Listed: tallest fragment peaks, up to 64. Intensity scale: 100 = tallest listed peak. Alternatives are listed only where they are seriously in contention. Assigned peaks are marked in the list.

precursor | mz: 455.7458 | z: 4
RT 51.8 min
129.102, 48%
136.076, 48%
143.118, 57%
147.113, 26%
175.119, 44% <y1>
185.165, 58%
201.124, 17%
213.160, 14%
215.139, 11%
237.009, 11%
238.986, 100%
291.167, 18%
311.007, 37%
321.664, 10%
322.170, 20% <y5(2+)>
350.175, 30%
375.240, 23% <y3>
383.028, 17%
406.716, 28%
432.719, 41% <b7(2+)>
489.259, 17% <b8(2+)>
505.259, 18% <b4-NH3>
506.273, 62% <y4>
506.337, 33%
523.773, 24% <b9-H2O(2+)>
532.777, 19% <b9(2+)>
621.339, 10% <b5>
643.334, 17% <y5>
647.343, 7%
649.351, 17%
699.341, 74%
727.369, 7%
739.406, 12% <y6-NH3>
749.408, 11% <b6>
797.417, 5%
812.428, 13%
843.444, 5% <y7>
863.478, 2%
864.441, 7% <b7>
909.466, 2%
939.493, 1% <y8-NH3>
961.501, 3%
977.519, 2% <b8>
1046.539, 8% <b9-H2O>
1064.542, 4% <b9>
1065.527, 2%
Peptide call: HDRIVQDLSLHMSLR - confident
Calculated monoisotopic mass: 1818.9523 Da | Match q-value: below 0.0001 | Protein match: Replication factor C subunit 1 (Rfc1, P35601) | Observed mass: 1818.954 Da | Stretches of unproven order: H1-V5, S13-L14

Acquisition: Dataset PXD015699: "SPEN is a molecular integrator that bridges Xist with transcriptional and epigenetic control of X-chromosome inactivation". The analysed material came from Mus musculus. Sample conditions: material: nuclear extract; extract: GFP-trap immunoprecipitate. Digestion was done with trypsin. Fragmentation was carried out by HCD, with Q Exactive HF-X as the instrument.